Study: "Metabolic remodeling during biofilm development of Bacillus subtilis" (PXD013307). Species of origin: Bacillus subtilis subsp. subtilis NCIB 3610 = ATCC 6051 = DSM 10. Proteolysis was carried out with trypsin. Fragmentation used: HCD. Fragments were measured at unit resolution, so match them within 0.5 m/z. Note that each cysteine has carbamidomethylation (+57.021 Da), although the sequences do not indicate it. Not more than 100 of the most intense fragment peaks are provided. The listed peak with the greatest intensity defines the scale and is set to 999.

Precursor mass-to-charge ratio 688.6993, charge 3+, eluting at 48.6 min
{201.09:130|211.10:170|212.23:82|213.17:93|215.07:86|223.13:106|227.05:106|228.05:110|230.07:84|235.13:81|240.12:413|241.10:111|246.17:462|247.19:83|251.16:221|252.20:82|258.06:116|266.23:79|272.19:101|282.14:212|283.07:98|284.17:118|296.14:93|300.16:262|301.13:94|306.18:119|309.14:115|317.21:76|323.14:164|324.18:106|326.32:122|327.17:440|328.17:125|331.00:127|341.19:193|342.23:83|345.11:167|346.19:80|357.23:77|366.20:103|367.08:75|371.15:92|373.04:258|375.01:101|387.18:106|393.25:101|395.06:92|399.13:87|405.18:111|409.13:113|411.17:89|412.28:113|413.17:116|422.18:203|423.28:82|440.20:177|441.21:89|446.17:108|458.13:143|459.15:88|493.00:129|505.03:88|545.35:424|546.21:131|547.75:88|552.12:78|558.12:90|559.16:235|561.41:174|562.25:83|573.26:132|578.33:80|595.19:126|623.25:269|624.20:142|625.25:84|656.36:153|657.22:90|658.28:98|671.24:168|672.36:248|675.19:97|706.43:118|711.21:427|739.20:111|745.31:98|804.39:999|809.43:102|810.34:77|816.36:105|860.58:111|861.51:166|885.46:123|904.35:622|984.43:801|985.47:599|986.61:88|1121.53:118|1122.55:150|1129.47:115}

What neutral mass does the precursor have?
Computed: 2063.076 Da. Method: (m/z − 1.00728) × 3.

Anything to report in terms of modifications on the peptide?
Modifications to report: none.

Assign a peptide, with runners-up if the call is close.
GTVSIWADIHPAASLPSDVK (confidence 99%)

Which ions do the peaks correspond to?
246.17: y2; 545.35: y5; 658.28: y6; 745.31: y7; 816.36: y8; 984.43: y10; 493.00: y10^2; 1121.53: y11; 561.41: y11^2; 711.21: y14^2; 804.39: y15^2; 860.58: y16^2; 904.35: y17^2; 258.06: b3; 345.11: b4; 458.13: b5; 552.12: y11-18^2; 240.12: b3-18; 327.17: b4-18; 440.20: b5-18; 317.21: a4; 546.21: y5+i; 985.47: y10+i

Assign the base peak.
Ion: y15^2. m/z: 804.39. Corresponds to the last 15 residues (WADIHPAASLPSDVK), charge 2+.

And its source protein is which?
GTP cyclohydrolase FolE2 (folE2, P94398), residues 199 to 218.